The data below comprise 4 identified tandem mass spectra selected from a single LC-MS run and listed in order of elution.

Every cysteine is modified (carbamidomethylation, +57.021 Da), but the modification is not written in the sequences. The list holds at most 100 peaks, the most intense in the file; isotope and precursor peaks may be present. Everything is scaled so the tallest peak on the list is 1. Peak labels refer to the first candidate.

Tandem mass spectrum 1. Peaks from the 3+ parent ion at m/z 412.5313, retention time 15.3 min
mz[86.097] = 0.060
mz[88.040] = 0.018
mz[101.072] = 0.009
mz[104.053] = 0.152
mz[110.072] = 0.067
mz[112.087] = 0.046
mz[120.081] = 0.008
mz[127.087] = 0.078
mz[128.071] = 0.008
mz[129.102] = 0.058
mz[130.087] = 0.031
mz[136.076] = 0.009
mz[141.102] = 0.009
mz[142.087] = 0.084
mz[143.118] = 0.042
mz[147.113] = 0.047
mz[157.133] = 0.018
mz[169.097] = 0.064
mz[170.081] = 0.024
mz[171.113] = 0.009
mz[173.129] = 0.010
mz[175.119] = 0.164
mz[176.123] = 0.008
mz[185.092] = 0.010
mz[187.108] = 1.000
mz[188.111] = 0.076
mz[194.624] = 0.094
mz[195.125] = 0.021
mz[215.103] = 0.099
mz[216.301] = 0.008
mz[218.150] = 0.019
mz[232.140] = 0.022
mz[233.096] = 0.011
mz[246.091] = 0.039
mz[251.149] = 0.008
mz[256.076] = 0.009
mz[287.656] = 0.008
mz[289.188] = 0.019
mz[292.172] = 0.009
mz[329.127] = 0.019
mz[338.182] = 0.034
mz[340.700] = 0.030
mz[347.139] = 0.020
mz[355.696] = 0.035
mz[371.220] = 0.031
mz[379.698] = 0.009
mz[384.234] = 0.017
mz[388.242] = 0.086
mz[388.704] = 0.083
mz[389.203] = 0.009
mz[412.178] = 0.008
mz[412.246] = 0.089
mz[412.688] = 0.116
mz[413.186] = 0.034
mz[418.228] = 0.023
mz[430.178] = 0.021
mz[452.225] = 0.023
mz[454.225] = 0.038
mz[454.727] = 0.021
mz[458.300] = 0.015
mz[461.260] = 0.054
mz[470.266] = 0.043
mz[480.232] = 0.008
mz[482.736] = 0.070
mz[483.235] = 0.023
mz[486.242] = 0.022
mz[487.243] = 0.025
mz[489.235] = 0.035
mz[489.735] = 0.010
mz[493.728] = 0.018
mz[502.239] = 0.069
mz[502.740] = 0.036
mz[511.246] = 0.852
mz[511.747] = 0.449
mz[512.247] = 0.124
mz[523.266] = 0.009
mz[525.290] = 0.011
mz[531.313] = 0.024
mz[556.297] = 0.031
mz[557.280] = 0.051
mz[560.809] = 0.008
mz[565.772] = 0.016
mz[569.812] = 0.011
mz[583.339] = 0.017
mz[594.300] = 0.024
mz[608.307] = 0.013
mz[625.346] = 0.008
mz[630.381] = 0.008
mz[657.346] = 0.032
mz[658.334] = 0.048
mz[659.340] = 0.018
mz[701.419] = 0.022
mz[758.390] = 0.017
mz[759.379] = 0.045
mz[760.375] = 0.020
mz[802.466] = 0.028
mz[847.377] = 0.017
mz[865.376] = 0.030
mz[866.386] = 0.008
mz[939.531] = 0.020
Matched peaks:
- 175.119: y1 +R
- 388.242: y3 +GR
- 194.624: y3++
- 287.656: y5++ +AD
- 338.182: y6++ +T
- 388.704: y7++ +T
- 454.225: y8++ +M
- 482.736: y9++ +G
- 511.246: y10++ +G
- 215.103: b2 +DV
- 371.220: y3-NH3
- 486.242: y4-NH3
- 556.297: y5-H2O
- 557.280: y5-NH3
- 657.346: y6-H2O
- 758.390: y7-H2O
- 759.379: y7-NH3
- 379.698: y7-H2O++
- 502.239: y10-H2O++
- 88.040: a1
- 187.108: a2
- 233.096: internal MT
- 246.091: internal GGM
- 347.139: internal GGMT
- 104.053: immonium M
- 112.087: immonium R-NH3
- 176.123: y1 13C
- 188.111: a2 13C
- 195.125: y3++ 13C
- 389.203: y7++ 13C
- 454.727: y8++ 13C
- 483.235: y9++ 13C
- 502.740: y10-H2O++ 13C
- 511.747: y10++ 13C
- 512.247: y10++ 13C2
- 760.375: y7-NH3 13C
Sequences that fit:
* DVGGMTTADGRR, very strong

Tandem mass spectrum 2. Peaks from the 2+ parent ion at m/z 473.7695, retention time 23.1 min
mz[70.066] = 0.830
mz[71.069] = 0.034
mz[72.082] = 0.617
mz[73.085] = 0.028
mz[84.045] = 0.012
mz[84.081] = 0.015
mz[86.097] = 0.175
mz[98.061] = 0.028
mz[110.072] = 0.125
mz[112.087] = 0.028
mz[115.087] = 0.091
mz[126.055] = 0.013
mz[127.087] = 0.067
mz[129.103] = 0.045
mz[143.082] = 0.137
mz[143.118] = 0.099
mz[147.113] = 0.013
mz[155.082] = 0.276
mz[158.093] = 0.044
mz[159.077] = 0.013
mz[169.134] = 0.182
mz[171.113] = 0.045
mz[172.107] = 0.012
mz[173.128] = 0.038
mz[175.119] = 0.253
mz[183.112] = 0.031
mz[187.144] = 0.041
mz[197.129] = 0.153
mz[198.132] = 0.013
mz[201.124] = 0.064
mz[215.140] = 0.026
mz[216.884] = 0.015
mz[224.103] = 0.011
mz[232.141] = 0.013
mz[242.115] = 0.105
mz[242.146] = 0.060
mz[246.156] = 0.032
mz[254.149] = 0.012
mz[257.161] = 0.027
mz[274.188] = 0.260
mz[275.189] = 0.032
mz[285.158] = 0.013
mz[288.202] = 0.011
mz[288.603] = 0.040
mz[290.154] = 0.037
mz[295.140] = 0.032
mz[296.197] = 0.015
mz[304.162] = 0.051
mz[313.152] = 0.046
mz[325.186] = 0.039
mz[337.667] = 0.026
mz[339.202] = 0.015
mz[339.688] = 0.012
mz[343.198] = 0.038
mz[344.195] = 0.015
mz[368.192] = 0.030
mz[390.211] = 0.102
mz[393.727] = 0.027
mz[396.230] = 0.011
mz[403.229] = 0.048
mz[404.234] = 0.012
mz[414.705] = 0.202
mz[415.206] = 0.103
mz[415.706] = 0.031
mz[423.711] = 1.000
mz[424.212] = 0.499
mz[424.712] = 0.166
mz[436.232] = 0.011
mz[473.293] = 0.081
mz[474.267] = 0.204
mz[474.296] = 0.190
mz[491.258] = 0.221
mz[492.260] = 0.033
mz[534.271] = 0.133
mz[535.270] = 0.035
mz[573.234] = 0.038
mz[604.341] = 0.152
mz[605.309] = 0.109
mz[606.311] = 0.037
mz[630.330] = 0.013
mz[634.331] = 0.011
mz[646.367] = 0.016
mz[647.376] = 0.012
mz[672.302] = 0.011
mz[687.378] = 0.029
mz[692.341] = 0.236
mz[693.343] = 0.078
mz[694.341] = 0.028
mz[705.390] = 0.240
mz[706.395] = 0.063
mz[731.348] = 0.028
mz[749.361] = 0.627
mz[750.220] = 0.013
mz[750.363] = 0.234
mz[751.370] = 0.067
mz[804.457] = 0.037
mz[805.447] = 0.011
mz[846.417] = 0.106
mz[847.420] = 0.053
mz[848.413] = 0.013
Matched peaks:
- 175.119: y1 +R
- 232.141: y2 +G
- 390.211: y4 +GT
- 491.258: y5 +T
- 604.341: y6 +L
- 705.390: y7 +T
- 804.457: y8 +V
- 143.082: b2 +AA
- 343.198: b4 +VT
- 158.093: y1-NH3
- 687.378: y7-H2O
- 344.195: y7-H2O++
- 393.727: y8-H2O++
- 325.186: b4-H2O
- 115.087: a2
- 72.082: immonium V
- 86.097: immonium L/I
- 112.087: immonium R-NH3
- 73.085: immonium V 13C
- 492.260: y5 13C
- 706.395: y7 13C
Sequences that fit:
* AAVTLTGTGR, very strong
Likely co-fragmented peptide: VPGSAMEVR (2+, m/z 473.24): b2 197.129, b3 254.149, y2 274.188, y3 403.229, y4 534.271, y5 605.309, b7 672.302, y6 692.341, y7 749.361, y8 846.417

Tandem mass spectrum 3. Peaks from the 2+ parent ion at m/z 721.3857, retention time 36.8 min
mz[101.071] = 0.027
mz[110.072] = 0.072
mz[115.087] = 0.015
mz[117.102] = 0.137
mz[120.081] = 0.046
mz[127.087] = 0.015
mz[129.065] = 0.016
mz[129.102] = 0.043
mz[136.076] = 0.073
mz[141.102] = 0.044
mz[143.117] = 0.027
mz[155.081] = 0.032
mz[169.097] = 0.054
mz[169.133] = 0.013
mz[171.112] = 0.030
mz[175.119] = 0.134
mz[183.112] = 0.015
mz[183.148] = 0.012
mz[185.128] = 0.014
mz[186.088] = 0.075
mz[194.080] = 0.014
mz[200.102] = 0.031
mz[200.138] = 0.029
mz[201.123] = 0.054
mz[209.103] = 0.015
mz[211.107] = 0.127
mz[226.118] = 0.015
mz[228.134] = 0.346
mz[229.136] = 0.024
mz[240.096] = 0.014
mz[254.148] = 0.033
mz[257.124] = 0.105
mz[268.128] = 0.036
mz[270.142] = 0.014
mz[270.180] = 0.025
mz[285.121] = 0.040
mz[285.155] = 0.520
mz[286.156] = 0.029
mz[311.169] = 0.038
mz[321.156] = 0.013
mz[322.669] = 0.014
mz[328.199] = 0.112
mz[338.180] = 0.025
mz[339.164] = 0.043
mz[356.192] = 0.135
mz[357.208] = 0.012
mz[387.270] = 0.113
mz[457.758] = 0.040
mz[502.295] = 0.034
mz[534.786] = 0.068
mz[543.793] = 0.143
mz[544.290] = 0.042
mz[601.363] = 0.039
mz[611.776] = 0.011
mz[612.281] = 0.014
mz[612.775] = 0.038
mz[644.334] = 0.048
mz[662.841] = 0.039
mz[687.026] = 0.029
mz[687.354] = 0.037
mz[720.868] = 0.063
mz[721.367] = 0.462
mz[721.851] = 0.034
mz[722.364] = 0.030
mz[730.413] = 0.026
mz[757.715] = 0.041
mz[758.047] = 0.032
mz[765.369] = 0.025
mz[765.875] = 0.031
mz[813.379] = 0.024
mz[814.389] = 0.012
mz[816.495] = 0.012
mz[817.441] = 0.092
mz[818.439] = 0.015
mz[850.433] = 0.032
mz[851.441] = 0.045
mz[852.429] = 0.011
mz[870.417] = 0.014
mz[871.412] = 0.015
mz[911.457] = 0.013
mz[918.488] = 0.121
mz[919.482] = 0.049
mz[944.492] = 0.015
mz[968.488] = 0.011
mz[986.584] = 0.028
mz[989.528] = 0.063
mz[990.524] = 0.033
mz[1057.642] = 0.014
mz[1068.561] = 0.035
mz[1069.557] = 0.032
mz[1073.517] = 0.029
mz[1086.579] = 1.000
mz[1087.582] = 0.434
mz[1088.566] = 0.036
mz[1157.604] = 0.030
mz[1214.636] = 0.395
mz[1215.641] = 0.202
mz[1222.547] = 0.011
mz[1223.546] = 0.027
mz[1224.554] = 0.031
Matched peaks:
- 175.119: y1 +R
- 387.270: y3 +LV
- 502.295: y4 +D
- 601.363: y5 +V
- 730.413: y6 +E
- 817.441: y7 +S
- 918.488: y8 +T
- 989.528: y9 +A
- 1086.579: y10 +P
- 543.793: y10++
- 1157.604: y11 +A
- 1214.636: y12 +G
- 228.134: b2 +VQ
- 285.155: b3 +G
- 356.192: b4 +A
- 1068.561: y10-H2O
- 534.786: y10-H2O++
- 662.841: y13-H2O++
- 211.107: b2-NH3
- 268.128: b3-NH3
- 338.180: b4-H2O
- 339.164: b4-NH3
- 200.138: a2
- 328.199: a4
- 129.065: internal GA
- 141.102: internal AP-CO
- 169.097: internal AP
- 186.088: internal QG
- 226.118: internal GAP
- 257.124: internal QGA
- 270.142: internal PAT
- 101.071: immonium Q
- 229.136: b2 13C
- 286.156: b3 13C
- 544.290: y10++ 13C
- 818.439: y7 13C
- 990.524: y9 13C
- 1069.557: y10-H2O 13C
- 1087.582: y10 13C
- 1215.641: y12 13C
Sequences that fit:
* VQGAPATSEVDLVR, very strong

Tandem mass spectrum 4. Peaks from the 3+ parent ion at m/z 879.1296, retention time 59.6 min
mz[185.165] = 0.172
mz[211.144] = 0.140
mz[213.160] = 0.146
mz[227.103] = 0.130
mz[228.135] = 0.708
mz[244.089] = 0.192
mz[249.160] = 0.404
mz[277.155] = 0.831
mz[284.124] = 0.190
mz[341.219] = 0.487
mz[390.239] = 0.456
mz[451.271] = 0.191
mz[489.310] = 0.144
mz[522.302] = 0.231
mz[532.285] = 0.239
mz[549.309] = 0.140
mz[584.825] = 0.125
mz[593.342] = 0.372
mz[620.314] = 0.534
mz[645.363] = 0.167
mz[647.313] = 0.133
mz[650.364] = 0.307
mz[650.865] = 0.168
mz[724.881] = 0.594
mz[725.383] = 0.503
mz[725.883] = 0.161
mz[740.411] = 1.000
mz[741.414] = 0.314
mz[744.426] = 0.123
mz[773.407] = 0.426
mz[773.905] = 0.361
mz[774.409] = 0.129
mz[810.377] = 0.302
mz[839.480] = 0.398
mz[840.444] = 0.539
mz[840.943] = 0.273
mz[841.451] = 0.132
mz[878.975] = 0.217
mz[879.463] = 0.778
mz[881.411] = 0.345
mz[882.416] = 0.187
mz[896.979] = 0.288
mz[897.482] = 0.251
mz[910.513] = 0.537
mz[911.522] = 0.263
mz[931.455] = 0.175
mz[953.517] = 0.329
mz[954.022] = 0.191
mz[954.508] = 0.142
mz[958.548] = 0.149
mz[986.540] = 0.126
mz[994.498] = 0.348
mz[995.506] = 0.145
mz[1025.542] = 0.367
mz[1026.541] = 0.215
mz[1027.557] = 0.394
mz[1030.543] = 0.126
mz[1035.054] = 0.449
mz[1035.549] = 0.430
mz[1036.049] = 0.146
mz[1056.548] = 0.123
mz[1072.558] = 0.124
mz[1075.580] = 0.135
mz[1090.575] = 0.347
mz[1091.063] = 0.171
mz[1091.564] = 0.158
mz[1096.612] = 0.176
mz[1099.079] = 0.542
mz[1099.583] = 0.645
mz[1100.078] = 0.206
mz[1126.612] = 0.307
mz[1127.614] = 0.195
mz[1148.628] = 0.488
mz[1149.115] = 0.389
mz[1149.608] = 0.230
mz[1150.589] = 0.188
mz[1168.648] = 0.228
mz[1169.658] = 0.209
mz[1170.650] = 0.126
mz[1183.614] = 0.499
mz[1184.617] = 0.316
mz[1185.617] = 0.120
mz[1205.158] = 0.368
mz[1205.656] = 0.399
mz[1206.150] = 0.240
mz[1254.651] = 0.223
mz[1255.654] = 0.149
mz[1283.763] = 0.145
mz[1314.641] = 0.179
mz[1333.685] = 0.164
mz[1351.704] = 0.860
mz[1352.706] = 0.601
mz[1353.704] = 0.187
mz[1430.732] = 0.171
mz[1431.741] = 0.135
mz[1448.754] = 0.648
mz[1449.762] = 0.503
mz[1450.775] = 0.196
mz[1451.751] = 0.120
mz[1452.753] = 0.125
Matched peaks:
- 451.271: y3 +YLR
- 522.302: y4 +A
- 593.342: y5 +A
- 740.411: y6 +F
- 839.480: y7 +V
- 910.513: y8 +A
- 1025.542: y9 +D
- 1183.614: y11 +GT
- 1254.651: y12 +A
- 1351.704: y13 +P
- 1448.754: y14 +P
- 724.881: y14++
- 773.407: y15++ +P
- 277.155: b2 +YL
- 390.239: b3 +L
- 489.310: b4 +V
- 1090.575: b11
- 1333.685: y13-H2O
- 1430.732: y14-H2O
- 645.363: b6-H2O
- 744.426: b7-H2O
- 249.160: a2
- 185.165: internal LV-CO
- 213.160: internal LV
- 725.383: y14++ 13C
- 725.883: y14++ 13C2
- 741.414: y6 13C
- 773.905: y15++ 13C
- 774.409: y15++ 13C2
- 911.522: y8 13C
- 1026.541: y9 13C
- 1184.617: y11 13C
- 1185.617: y11 13C2
- 1255.654: y12 13C
- 1352.706: y13 13C
- 1353.704: y13 13C2
- 1431.741: y14-H2O 13C
- 1449.762: y14 13C
- 1450.775: y14 13C2
Sequences that fit:
* YLLVSSVGVDGPPPAGTDAVFAAYLR, very strong

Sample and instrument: The sample was obtained from Frankia alni ACN14a. Conditions of this sample: strain: ACN14a. Peptides were generated by digestion with trypsin. Analysis was carried out on Q Exactive.